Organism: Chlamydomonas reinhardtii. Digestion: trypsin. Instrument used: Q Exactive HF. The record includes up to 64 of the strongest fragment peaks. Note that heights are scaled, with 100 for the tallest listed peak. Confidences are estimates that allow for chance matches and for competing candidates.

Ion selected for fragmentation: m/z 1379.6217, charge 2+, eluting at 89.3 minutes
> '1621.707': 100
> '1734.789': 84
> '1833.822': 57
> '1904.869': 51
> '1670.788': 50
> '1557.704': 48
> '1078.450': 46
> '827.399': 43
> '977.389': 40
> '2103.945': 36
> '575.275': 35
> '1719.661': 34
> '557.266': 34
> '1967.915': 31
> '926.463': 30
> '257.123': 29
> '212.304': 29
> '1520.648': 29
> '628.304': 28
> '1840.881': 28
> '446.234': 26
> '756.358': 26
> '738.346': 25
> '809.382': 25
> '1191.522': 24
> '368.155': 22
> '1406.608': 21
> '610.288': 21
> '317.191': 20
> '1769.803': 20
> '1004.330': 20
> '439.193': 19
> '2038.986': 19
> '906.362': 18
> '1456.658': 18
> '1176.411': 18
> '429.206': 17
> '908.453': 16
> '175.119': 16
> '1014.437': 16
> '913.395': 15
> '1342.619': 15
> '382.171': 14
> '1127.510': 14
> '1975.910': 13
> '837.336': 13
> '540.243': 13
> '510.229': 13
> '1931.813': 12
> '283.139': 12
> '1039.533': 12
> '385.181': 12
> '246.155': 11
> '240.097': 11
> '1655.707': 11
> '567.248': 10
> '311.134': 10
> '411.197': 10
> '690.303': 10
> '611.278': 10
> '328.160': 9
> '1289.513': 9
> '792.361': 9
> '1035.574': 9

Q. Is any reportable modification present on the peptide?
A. Yes, it is modified: phosphorylation on S19 and oxidation on M20.

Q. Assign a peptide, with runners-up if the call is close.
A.
- ATQQQAGAAVITNSQLTAS[Phospho]M[Oxidation]DEEAAR: 0.99

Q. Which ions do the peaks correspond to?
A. 175.119 = y1, 246.155 = y2, 257.123 = int(QQ), 283.139 = b3-H2O, 317.191 = y3, 328.160 = int(QQA), 385.181 = int(QQQ), 411.197 = b4-H2O, 429.206 = b4, 446.234 = y4, 540.243 = b5-NH3, 557.266 = b5, 575.275 = y5, 610.288 = b6-H2O, 611.278 = b6-NH3, 628.304 = b6, 690.303 = y6, 738.346 = b8-H2O, 756.358 = b8, 809.382 = b9-H2O, 827.399 = b9, 837.336 = y7, 906.362 = y8-H3PO4, 908.453 = b10-H2O, 926.463 = b10, 977.389 = y9-H3PO4, 1004.330 = y8, 1039.533 = b11, 1078.450 = y10-H3PO4, 1176.411 = y10, 1191.522 = y11-H3PO4, 1289.513 = y11, 1406.608 = y13-H3PO4, 1520.648 = y14-H3PO4, 1621.707 = y15-H3PO4, 1719.661 = y15, 1734.789 = y16-H3PO4, 1833.822 = y17-H3PO4, 1904.869 = b19-NH3, 1931.813 = y17, 1975.910 = y19-H3PO4, 2103.945 = y21-H3PO4

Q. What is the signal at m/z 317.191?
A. m/z 317.191 represents y3, namely the last 3 residues (AAR), charge 1+.

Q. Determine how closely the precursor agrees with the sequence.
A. From the calculated m/z, 1379.6211, an error of +0.4 ppm follows.

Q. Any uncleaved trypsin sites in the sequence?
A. None were missed.

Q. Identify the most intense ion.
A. That peak, m/z 1621.707, is y15-H3PO4: the last 15 residues (TNSQLTASMDEEAAR), charge 1+ after loss of phosphoric acid.